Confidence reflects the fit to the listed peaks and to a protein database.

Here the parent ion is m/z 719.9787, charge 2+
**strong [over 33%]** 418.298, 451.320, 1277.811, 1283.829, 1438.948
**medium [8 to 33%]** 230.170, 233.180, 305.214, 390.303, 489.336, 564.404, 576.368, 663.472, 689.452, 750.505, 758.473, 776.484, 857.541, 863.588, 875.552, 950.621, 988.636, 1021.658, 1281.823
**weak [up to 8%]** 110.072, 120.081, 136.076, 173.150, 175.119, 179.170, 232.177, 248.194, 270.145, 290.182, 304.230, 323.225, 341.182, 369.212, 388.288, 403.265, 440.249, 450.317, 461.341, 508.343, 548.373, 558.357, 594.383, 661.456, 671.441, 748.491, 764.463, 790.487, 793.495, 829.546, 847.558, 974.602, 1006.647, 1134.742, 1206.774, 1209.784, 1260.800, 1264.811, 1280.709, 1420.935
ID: [TMTpro]-LASLSVIK[TMTpro]
Chance of being right: 99%
PTMs: a TMTpro tag on the N-terminus and a TMTpro tag on K8
Formula: C54[13C]14H121N11[15N]4O17
Monoisotopic mass: 1437.9416 Da
Error: +0.9 ppm
Bonds covered: 7 of 7
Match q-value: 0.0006
Source protein: Protein ADP-ribosylarginine hydrolase-like protein 1 isoform X1 (ADPRHL1, A0A9F5MPV3)
Location: 1230-1237
Species: Python bivittatus
Precursor neutral mass: 1437.943 Da
Interpreted peaks:
| m/z | ion |
|---|---|
| 305.21 | whole tag |
| 390.30 | a1 |
| 418.30 | b1 |
| 451.32 | y1 |
| 461.34 | a2 |
| 489.34 | b2 |
| 548.37 | a3 |
| 558.36 | b3-18 |
| 564.40 | y2 |
| 576.37 | b3 |
| 661.46 | a4 |
| 663.47 | y3 |
| 671.44 | b4-18 |
| 689.45 | b4 |
| 748.49 | a5 |
| 750.51 | y4 |
| 758.47 | b5-18 |
| 776.48 | b5 |
| 847.56 | a6 |
| 857.54 | b6-18 |
| 863.59 | y5 |
| 875.55 | b6 |
| 950.62 | y6 |
| 988.64 | b7 |
| 1021.66 | y7 |
| 1438.95 | p |

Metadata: The biological material was derived from Python bivittatus. Recorded for this sample: material: heart ventricle tissue; mixed: pooled feeding timepoints (TMT multiplex). The peptides result from digestion with trypsin. The experiment used Q Exactive HF-X as its mass spectrometer. The software merged each recognised isotope cluster into one peak at charge 1.